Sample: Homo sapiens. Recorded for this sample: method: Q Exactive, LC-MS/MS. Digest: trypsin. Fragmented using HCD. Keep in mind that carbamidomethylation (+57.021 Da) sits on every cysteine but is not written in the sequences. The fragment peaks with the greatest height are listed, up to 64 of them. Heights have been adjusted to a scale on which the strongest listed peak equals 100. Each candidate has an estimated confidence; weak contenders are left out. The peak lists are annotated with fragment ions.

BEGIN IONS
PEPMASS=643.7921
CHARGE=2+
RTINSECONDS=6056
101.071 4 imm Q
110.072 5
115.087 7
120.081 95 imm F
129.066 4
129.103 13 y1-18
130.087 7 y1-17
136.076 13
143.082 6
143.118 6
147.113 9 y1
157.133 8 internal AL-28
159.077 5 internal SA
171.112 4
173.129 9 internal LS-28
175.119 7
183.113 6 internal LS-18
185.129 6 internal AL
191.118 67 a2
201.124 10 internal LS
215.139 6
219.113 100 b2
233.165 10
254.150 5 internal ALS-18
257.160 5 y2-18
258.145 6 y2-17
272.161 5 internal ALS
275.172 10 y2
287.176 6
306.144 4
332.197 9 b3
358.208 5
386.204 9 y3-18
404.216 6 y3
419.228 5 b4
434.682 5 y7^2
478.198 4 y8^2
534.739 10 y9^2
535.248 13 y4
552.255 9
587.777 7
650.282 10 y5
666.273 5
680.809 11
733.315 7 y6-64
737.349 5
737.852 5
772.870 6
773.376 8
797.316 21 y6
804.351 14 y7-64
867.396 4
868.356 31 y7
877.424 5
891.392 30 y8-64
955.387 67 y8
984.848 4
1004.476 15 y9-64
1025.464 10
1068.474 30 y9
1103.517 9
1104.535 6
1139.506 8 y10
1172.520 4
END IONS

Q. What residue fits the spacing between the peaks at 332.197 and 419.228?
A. The difference is 87.031, which corresponds to serine (S), residue mass 87.032.

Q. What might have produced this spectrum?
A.
  FALSAM(ox)DMEQK 95%

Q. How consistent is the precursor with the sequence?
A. The computed m/z is 643.7914; the error is therefore +1.1 ppm.

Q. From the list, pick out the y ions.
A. y1, y2, y3, y4, y5, y6, y7, y8, y9 and y10.

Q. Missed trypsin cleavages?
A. None.